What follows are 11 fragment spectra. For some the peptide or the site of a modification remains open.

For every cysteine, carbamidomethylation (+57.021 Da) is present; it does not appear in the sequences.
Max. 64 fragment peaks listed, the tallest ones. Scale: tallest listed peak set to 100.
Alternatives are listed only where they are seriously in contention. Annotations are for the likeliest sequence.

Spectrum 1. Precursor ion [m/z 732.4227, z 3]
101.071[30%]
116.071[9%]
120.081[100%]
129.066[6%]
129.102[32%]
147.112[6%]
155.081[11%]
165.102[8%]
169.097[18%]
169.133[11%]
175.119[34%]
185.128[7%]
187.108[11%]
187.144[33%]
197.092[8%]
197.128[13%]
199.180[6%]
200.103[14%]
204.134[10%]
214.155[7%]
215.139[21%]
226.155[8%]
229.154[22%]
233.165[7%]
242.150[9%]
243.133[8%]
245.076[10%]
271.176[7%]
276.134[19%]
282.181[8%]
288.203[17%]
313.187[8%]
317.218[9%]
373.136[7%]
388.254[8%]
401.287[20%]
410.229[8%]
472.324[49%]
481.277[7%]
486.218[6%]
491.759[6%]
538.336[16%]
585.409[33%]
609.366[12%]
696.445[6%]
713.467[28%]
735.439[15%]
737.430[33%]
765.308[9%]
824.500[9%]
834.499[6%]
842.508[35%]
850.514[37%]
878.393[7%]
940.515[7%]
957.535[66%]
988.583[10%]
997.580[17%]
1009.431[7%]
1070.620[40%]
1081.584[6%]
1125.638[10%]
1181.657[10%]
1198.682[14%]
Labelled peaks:
- y1, 175.119
- y2, 288.203
- y3, 401.287
- y4, 472.324
- y5, 585.409
- y6, 713.467
- y7, 842.508
- y8, 957.535
- y9, 1070.620
- y10, 1198.682
- b2, 226.155
- b5, 538.336
- b6, 609.366
- b7, 737.430
- b8, 850.514
- b9, 997.580
- b10, 1125.638
- y2-NH3, 271.176
- y6-NH3, 696.445
- y7-H2O, 824.500
- y8-NH3, 940.515
- y10-NH3, 1181.657
- b4-NH3++, 197.128
- PA internal, 169.097
- AL internal, 185.128
- QA internal, 200.103
- LQ-CO internal, 214.155
- LQ internal, 242.150
- DE internal, 245.076
- FQ internal, 276.134
- PAL internal, 282.181
- ALQ internal, 313.187
- DEQ internal, 373.136
- PALQA internal, 481.277
- QLDE internal, 486.218
- imm. Q, 101.071
- imm. F, 120.081
Leading candidate: KPALQAQLFQLDEQIALLR, probability 0.99

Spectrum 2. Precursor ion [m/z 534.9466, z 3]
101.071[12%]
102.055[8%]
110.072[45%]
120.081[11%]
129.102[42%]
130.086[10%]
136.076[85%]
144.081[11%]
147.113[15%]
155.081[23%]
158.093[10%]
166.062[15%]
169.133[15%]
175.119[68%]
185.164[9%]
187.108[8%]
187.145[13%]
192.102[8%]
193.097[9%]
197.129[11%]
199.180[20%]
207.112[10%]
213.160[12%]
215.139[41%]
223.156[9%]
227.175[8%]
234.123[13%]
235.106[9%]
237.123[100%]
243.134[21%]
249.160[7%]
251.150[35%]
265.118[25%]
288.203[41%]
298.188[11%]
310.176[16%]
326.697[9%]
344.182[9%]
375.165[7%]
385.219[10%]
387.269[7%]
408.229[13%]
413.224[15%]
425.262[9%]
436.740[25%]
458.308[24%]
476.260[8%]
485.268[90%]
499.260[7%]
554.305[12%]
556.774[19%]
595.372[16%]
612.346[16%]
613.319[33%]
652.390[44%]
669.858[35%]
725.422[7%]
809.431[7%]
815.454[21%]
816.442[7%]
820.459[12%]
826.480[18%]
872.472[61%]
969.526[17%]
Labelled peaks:
- y1, 175.119
- y2, 288.203
- y3, 425.262
- y4, 554.305
- y6++, 413.224
- y9++, 556.774
- y10++, 613.319
- y11++, 669.858
- b2, 265.118
- y1-NH3, 158.093
- a2, 237.123
- imm. E, 102.055
- imm. H, 110.072
- imm. Y, 136.076
Leading candidate: TYIITADRDEHIR, probability 0.99

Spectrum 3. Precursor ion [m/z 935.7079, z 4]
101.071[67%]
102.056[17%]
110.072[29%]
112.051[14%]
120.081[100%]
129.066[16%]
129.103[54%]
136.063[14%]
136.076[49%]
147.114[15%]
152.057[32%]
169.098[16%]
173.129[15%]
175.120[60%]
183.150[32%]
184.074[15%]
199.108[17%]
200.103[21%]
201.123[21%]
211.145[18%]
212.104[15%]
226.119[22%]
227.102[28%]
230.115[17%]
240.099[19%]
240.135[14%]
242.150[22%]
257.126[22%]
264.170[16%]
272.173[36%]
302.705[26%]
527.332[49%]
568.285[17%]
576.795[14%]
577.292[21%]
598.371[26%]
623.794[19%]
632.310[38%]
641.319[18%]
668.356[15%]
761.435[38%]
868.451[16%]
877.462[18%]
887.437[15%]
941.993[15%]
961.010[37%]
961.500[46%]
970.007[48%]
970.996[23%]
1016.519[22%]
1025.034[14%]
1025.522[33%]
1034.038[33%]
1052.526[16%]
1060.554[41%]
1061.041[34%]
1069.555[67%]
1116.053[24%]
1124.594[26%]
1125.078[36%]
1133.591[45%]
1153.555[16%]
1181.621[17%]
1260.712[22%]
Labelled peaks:
- y1, 175.120
- y5, 527.332
- y5++, 264.170
- y6, 598.371
- y7, 761.435
- y12, 1260.712
- y16++, 877.462
- y18++, 970.007
- y19++, 1034.038
- y20++, 1069.555
- y21++, 1133.591
- b2, 201.123
- y16-H2O++, 868.451
- y18-H2O++, 961.010
- y18-NH3++, 961.500
- y19-H2O++, 1025.034
- y19-NH3++, 1025.522
- y20-H2O++, 1060.554
- y20-NH3++, 1061.041
- y21-H2O++, 1124.594
- y21-NH3++, 1125.078
- y22-NH3++, 1181.621
- b6-H3PO4, 641.319
- b10-H3PO4++, 568.285
- b11-H3PO4++, 632.310
- a2, 173.129
- AP internal, 169.098
- PI-CO internal, 183.150
- PT internal, 199.108
- QA internal, 200.103
- PI internal, 211.145
- TQ-H2O internal, 212.104
- TQ internal, 230.115
- QI internal, 242.150
- QQ internal, 257.126
- imm. Q, 101.071
- imm. H, 110.072
- imm. Y, 136.076
Leading candidate: LSQQT[+79.9663]THTQQQIQAQGQSYSRPTSTLYAPIAAR, probability 0.35; LSQQTT[+79.9663]HTQQQIQAQGQSYSRPTSTLYAPIAAR, probability 0.20; LSQQTTHT[+79.9663]QQQIQAQGQSYSRPTSTLYAPIAAR, probability 0.20; LS[+79.9663]QQTTHTQQQIQAQGQSYSRPTSTLYAPIAAR, probability 0.05

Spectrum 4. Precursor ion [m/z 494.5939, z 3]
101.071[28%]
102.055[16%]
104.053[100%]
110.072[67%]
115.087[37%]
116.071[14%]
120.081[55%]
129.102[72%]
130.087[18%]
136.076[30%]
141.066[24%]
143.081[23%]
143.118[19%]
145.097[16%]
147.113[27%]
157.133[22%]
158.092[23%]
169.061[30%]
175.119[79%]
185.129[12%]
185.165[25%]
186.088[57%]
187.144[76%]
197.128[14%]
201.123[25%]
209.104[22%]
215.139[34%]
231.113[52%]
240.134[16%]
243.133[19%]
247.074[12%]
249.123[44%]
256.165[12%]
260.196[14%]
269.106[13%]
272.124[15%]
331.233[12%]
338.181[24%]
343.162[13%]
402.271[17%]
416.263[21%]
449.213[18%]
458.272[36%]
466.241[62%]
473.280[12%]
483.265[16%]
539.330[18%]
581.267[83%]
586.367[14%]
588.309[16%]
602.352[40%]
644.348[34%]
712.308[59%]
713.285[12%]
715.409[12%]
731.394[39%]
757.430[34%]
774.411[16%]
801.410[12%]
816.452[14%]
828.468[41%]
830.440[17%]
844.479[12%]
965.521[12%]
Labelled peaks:
- y1, 175.119
- y3, 416.263
- y4, 473.280
- y6, 644.348
- y7, 757.430
- y8, 828.468
- y9, 965.521
- y9++, 483.265
- b2, 186.088
- b2-NH3, 169.061
- a2, 158.092
- imm. Q, 101.071
- imm. M, 104.053
- imm. H, 110.072
Leading candidate: ANVTMHALGNGQLR, probability 0.99

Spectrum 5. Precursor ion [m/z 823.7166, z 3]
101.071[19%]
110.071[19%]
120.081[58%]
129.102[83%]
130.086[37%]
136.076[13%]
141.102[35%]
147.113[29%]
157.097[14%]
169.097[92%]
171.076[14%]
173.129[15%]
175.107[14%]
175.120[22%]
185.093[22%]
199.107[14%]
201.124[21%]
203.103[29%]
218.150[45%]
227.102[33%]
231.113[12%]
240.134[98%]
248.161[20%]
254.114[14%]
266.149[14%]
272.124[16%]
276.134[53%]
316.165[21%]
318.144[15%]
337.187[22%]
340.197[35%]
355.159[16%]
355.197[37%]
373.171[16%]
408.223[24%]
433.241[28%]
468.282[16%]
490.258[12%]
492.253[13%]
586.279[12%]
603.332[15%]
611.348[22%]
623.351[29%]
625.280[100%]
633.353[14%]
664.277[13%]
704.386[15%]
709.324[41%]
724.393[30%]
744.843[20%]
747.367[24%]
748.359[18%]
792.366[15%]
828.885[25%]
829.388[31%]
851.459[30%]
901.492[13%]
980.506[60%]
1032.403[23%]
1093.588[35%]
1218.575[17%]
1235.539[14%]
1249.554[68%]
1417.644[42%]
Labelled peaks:
- y1, 147.113
- y2, 218.150
- y6, 664.277
- y7, 792.366
- y12, 1249.554
- y12++, 625.280
- y14, 1417.644
- y14++, 709.324
- y15++, 744.843
- y17++, 828.885
- b2, 203.103
- y1-H2O, 129.102
- y1-NH3, 130.086
- y2-NH3, 201.124
- b2-H2O, 185.093
- b3-H2O, 272.124
- b4-H2O, 373.171
- a2, 175.107
- PAA internal, 240.134
- PAP internal, 266.149
- FPA internal, 316.165
- PAAP internal, 337.187
- PAAPA internal, 408.223
- PGSSEK internal, 586.279
- imm. Q, 101.071
- imm. F, 120.081
- y17++ isotope, 829.388
Leading candidate: TTSTFQFPAAPAPGSSEKSEDDAK, probability 0.90

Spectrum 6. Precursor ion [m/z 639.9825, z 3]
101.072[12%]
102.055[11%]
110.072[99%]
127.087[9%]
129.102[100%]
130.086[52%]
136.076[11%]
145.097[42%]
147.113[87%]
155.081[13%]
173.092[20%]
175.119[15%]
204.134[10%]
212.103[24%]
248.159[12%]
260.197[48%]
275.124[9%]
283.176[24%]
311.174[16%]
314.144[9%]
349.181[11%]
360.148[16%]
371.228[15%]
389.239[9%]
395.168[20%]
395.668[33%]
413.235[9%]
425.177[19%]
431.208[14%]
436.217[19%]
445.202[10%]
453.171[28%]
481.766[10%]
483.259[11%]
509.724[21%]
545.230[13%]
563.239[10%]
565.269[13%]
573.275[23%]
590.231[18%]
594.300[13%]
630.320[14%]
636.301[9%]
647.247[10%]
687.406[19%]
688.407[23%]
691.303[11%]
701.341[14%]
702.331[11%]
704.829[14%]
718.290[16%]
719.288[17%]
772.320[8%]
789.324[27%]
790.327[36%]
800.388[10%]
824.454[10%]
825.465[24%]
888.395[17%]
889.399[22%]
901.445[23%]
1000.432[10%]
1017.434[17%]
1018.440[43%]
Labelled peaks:
- y1, 147.113
- y2, 248.159
- b2, 155.081
- b6, 594.300
- b12++, 636.301
- b13++, 704.829
- y1-H2O, 129.102
- y1-NH3, 130.086
- y5-NH3, 630.320
- a2, 127.087
- imm. E, 102.055
- imm. H, 110.072
- imm. Y, 136.076
Leading candidate: GPRPGEKDGVDYHYVTK, probability 0.90

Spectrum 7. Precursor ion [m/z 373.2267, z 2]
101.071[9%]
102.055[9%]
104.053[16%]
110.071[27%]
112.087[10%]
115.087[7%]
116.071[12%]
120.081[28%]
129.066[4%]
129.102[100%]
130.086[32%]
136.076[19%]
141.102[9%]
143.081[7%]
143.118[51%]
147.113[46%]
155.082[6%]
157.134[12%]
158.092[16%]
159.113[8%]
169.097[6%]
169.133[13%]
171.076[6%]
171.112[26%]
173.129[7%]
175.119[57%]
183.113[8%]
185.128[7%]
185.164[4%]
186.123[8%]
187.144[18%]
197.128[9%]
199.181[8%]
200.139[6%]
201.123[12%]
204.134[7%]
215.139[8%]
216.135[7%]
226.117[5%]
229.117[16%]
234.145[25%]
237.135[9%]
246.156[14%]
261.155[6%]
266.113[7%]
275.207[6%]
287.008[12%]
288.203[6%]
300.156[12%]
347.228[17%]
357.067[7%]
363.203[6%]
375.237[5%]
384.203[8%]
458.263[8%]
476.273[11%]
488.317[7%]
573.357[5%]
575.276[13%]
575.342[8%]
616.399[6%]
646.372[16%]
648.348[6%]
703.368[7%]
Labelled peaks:
- y1, 147.113
- y2, 234.145
- y3, 347.228
- y4, 476.273
- y5, 575.342
- y6, 646.372
- b2, 171.112
- y1-H2O, 129.102
- y1-NH3, 130.086
- y2-H2O, 216.135
- y4-H2O, 458.263
- a2, 143.118
- AVE internal, 300.156
- imm. E, 102.055
Leading candidate: VAVELSK, probability 0.99

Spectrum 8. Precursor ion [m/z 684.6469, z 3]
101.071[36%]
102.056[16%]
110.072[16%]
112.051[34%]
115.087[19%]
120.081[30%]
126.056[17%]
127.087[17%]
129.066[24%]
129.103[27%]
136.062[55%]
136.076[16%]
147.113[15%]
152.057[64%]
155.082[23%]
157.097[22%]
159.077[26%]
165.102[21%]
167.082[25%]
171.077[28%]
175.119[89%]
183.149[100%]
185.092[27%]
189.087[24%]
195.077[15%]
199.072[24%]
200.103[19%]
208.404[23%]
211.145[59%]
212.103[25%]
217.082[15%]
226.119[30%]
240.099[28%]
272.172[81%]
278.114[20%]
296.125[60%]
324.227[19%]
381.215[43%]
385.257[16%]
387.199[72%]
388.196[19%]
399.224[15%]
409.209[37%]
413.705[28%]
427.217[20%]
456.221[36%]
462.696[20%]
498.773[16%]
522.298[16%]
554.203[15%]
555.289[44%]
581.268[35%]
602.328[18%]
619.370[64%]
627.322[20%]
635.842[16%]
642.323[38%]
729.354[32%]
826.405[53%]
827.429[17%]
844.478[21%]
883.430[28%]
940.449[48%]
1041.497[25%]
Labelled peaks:
- y1, 175.119
- y3, 387.199
- y4, 554.203
- y8++, 462.696
- b2, 217.082
- b4, 427.217
- y4-H3PO4, 456.221
- y5-H3PO4, 555.289
- y6-H3PO4, 642.323
- y7-H3PO4, 729.354
- y8-H3PO4, 826.405
- y8-H3PO4++, 413.705
- y9-H3PO4, 883.430
- y10-H3PO4, 940.449
- y11-H3PO4, 1041.497
- b2-H2O, 199.072
- b3-H2O, 296.125
- b4-H2O, 409.209
- b5-H2O, 522.298
- a1, 102.056
- a2, 189.087
- a4, 399.224
- GGP internal, 212.103
- PII internal, 324.227
- imm. Q, 101.071
Leading candidate: ESPIISSAQTGGPSSVS[+79.9663]PDR, probability 0.99

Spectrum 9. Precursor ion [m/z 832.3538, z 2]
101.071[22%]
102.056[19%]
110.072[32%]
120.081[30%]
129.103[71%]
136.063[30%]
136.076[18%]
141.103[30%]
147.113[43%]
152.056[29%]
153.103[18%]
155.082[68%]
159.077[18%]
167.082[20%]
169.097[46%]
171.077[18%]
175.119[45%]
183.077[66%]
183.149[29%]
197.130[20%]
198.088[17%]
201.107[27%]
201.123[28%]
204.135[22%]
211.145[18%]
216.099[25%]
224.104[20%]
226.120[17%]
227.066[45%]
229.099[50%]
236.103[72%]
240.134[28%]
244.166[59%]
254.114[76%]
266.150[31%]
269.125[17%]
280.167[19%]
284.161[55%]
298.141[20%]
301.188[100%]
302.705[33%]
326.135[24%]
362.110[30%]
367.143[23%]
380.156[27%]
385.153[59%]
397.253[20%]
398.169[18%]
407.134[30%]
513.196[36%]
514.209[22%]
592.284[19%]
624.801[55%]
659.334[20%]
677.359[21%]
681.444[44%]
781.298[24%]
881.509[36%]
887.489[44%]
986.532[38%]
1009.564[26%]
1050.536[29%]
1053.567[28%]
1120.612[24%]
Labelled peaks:
- y1, 147.113
- y2, 204.135
- y3, 301.188
- y10, 1050.536
- y1-H2O, 129.103
- y3-NH3, 284.161
- y10-CH4SO, 986.532
- b3-H3PO4, 254.114
- b4-H3PO4, 385.153
- imm. F, 120.081
Leading candidate: S[+79.9663]SPMMPTFM[+15.9949]VSAPGK, probability 0.45; SS[+79.9663]PMMPTFM[+15.9949]VSAPGK, probability 0.45

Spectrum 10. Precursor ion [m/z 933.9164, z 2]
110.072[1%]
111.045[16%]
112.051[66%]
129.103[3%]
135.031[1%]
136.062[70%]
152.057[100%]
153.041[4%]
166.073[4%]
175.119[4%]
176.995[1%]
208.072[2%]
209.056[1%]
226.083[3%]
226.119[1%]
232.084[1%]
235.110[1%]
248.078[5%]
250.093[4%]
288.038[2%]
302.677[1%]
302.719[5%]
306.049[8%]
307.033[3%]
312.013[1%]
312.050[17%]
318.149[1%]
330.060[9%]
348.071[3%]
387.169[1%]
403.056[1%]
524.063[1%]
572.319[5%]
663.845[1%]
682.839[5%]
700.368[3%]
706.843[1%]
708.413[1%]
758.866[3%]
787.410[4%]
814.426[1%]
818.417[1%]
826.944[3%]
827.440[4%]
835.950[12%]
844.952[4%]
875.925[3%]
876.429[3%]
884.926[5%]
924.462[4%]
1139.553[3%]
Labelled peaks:
- y1, 175.119
- y6, 572.319
- y7, 700.368
- y8, 787.410
- y9, 924.462
- y11, 1139.553
- y13++, 682.839
- b2, 235.110
- prec-H3PO4++, 884.926
- imm. H, 110.072
Leading candidate: FSST[+79.9663]PQSQHSQPASAAR, probability 0.60; FSS[+79.9663]TPQSQHSQPASAAR, probability 0.25

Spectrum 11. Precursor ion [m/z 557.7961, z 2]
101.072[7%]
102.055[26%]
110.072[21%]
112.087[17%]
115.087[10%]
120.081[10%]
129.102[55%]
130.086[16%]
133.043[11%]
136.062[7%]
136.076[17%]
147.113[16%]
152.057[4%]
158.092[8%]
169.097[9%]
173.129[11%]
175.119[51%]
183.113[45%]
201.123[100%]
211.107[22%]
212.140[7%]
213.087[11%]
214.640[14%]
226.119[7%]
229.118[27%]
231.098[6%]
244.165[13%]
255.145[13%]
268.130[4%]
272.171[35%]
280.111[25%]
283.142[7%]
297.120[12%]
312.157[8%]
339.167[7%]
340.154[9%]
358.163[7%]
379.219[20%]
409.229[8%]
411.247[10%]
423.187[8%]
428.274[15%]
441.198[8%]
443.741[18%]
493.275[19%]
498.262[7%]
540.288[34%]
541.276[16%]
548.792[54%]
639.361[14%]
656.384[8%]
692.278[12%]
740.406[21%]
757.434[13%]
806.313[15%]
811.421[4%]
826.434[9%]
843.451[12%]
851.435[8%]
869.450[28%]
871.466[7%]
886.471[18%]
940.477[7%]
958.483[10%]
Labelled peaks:
- y1, 175.119
- y2, 272.171
- y3, 428.274
- y5, 656.384
- y6, 757.434
- y6++, 379.219
- y7, 886.471
- y7++, 443.741
- y8++, 493.275
- b2, 229.118
- b3, 358.163
- b8, 940.477
- y1-NH3, 158.092
- y2-NH3, 255.145
- y3-NH3, 411.247
- y4-NH3, 540.288
- y5-NH3, 639.361
- y6-NH3, 740.406
- y7-NH3, 869.450
- b2-H2O, 211.107
- b3-H2O, 340.154
- b4-H2O, 441.198
- a1, 102.055
- a2, 201.123
- prec-H2O++, 548.792
- ET-H2O internal, 213.087
- ET internal, 231.098
- imm. R-NH3, 112.087
Leading candidate: EVETVERPR, probability 0.99

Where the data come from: The sample originates from Neurospora crassa. Protease: trypsin. Instrument | Q Exactive.